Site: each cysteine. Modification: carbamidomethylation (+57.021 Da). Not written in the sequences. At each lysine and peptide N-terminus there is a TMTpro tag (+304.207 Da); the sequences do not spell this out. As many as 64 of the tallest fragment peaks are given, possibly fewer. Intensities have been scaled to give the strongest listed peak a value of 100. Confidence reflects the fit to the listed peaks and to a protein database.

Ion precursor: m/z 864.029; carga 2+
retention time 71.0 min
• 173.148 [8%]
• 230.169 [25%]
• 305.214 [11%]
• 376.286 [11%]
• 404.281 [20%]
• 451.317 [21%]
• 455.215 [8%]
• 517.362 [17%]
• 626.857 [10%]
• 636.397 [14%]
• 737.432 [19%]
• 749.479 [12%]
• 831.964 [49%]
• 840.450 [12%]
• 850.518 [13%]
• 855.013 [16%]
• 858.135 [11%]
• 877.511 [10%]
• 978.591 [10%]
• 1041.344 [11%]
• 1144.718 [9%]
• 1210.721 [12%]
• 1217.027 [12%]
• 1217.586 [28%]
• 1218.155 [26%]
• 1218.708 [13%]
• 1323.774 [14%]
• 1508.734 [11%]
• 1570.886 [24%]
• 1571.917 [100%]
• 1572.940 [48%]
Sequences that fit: {"VLGYIQLGQK": "high, 99%"}
PTMs: only the fixed ones
Formula: C68[13C]14H137N15[15N]4O20
Monoisotopic mass: 1726.0638 Da
Matched intensity: 19%
Source protein: Aldehyde dehydrogenase X, mitochondrial (ALDH1B1, P30837)
Position in protein: 370-379
Species: Homo sapiens
Precursor neutral mass: 1726.043 Da
Residues whose order the peaks leave open: G3-Q6, G8-Q9
Labelled peaks:
305.214 → cleaved tag
376.286 → a1
404.281 → b1
451.317 → y1
517.362 → b2
636.397 → y3
749.479 → y4
978.591 → b6

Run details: Organisms in this study: Homo sapiens and Bos taurus. Protein cleavage by trypsin. The fragmentation method was HCD, and the measurements were made on Orbitrap Ascend.